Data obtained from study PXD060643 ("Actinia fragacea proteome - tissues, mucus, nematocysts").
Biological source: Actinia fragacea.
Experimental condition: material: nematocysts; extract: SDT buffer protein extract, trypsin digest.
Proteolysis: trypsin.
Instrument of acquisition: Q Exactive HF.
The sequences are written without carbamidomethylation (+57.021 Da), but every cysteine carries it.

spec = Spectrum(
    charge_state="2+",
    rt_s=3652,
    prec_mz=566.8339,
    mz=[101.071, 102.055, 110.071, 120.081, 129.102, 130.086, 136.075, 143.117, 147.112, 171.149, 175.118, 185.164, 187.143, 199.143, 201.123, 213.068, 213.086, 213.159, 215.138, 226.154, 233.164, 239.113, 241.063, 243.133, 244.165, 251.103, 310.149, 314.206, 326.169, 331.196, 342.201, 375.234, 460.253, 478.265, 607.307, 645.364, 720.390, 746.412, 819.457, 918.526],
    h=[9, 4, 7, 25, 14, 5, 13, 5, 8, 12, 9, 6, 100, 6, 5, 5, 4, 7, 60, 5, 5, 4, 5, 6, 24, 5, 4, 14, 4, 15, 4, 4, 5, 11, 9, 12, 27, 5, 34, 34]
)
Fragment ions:
102.055,Imm-E
120.081,Imm-F
129.102,y1-H2O
130.086,y1-NH3
147.112,y1
171.149,int VV-CO
185.164,int LV-CO
187.143,a2
199.143,int VV
213.159,int LV
215.138,b2
226.154,y2-H2O
243.133,int LE
244.165,y2
314.206,b3
331.196,y3
342.201,int VLE
460.253,y4-H2O
478.265,y4
607.307,y5
720.390,y6
819.457,y7
918.526,y8
Sequence: TLVVLEFSPK
Certainty: 99%
Alternative assignments: nothing close
Modified residues: none; Mass error: -0.6 ppm; Explained intensity: 80%